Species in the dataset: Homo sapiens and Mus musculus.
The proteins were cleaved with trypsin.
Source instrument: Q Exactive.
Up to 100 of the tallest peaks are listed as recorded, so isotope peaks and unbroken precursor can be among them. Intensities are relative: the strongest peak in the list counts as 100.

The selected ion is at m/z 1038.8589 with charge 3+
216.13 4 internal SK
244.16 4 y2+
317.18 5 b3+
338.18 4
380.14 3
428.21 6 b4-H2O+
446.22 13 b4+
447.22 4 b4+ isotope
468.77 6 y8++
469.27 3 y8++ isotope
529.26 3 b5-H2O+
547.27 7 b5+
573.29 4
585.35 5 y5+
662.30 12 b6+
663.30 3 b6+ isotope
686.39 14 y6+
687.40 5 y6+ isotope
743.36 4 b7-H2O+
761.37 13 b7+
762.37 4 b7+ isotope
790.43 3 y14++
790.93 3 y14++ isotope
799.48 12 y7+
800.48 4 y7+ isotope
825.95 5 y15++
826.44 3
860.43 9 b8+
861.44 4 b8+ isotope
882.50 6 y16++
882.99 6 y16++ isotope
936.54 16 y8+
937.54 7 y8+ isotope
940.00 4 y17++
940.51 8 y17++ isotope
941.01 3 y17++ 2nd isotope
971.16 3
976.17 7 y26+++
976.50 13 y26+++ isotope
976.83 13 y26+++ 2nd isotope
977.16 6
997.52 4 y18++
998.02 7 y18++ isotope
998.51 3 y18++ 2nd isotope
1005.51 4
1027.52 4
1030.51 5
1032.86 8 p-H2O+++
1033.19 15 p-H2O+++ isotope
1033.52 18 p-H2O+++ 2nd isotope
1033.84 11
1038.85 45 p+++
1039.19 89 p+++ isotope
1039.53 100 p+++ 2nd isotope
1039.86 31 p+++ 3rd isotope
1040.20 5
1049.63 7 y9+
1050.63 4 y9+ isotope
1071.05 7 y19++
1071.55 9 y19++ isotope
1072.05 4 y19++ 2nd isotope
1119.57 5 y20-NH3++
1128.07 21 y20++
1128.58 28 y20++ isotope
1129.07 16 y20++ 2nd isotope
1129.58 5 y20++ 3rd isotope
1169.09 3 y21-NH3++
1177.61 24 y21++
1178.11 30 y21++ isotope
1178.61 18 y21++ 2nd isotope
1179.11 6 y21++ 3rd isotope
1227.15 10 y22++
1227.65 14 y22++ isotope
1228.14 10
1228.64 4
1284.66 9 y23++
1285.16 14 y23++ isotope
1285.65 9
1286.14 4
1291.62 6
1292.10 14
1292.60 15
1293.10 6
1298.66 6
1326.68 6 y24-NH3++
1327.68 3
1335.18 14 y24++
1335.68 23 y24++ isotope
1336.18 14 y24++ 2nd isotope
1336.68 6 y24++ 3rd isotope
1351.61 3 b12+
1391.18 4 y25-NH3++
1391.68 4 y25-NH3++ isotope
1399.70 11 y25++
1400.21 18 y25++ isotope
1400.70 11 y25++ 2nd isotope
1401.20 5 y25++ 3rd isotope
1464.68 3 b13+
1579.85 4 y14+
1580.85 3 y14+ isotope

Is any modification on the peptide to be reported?
Negative.

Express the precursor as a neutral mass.
It comes to 3113.555 Da, via (m/z − 1.00728) × 3.

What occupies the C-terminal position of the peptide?
K, that is, lysine.

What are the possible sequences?
TSKETDVVNFDDIASSENLLHLTANRPK
Confidence: 99%
Competing matches: n/a